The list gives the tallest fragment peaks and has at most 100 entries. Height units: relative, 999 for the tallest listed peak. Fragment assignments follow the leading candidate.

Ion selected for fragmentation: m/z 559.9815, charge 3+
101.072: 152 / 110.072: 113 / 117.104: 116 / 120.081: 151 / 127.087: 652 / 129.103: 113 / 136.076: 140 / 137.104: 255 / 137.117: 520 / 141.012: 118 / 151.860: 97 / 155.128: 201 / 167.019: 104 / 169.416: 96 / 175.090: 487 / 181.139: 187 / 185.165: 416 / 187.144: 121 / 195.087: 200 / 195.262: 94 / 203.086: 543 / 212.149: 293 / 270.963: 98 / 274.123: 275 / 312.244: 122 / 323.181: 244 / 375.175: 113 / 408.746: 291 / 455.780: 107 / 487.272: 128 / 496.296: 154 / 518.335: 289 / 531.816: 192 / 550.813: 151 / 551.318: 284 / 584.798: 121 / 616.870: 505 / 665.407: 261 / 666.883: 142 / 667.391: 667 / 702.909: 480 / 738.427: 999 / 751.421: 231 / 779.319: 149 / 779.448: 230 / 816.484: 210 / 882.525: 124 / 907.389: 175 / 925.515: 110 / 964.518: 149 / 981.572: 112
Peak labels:
101.072,immonium Q
175.090,a2
181.139,y1
203.086,b2
274.123,b3
408.746,y7-NH3++
496.296,y9++
531.816,y10++
551.318,y11-H2O++
616.870,y12++
667.391,y13++
702.909,y14++
738.427,y15++
816.484,y7-NH3
Proposed peptide: AMAATLGAGTPPR[Label:13C(6)]PQAR[Label:13C(6)] (confidence 0.90)
Mods: a heavy SILAC label on R13 and a heavy SILAC label on R17
Theoretical neutral mass: 1676.9183 Da
Bond coverage: 7 of 16
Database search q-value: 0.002
Order not fixed by the main ion series: A1-M2, L6-G7, G9-A16

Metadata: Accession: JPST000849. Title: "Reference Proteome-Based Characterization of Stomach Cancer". Material from Homo sapiens was analysed. The sample: strain: SNU-1; material: cells; health: stomach cancer; fraction: fraction 7. Proteins were subjected to digestion with trypsin. Acquired on Q Exactive with HCD.